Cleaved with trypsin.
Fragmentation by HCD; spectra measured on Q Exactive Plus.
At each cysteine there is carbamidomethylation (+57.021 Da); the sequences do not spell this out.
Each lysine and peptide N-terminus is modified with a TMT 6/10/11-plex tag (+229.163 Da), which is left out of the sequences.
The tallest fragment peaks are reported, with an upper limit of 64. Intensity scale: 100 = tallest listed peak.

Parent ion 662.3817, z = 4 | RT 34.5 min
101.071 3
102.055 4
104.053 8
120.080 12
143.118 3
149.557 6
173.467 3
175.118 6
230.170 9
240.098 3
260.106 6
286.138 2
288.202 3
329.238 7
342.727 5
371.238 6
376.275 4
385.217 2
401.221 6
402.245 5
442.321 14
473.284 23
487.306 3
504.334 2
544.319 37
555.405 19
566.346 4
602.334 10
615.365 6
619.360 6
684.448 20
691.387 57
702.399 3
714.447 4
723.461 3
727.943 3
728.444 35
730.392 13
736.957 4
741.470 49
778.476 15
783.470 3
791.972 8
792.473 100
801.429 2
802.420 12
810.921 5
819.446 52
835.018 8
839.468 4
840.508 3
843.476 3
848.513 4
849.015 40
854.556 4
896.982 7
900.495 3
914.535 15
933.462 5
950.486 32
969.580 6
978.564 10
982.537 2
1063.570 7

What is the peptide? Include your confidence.
VLLEGIDKEQIMQFAANLR
Confidence: 0.99

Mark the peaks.
* 792.47 = b10²⁺
* 691.39 = y6
* 819.45 = y7
* 741.47 = b5
* 849.02 = b11²⁺
* 544.32 = y5
* 728.44 = b9²⁺
* 950.49 = y8
* 473.28 = y4
* 684.45 = b4
* 555.41 = b3
* 914.54 = b12²⁺
* 442.32 = b2
* 730.39 = int. DKEQ
* 802.42 = y7-NH3
* 120.08 = F immonium
* 978.56 = b13²⁺
* 602.33 = int. DKE
* 230.17 = tag ion
* 104.05 = M immonium
* 1063.57 = y9
* 329.24 = b1
* 896.98 = y13²⁺
* 175.12 = y1
* 969.58 = b7
* 615.37 = int. KEQ
* 260.11 = int. MQ
* 402.25 = y3
* 933.46 = y8-NH3
* 854.56 = b6
* 102.06 = E immonium
* 839.47 = y12²⁺
* 783.47 = b10-H2O²⁺
* 101.07 = Q immonium
* 840.51 = b11-NH3²⁺
* 487.31 = int. KE
* 723.46 = b5-H2O
* 288.20 = y2
* 385.22 = y3-NH3
* 286.14 = int. GID

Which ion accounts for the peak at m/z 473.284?
m/z 473.284: y4, the last 4 residues (ANLR), charge 1+.

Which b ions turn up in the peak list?
b1, b2, b3, b4, b5, b6, b7, b9, b10, b11, b12 and b13.

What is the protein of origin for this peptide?
Large ribosomal subunit protein uL6m (CTHT_0043460, G0S8U5, Chaetomium thermophilum), residues 211 to 229.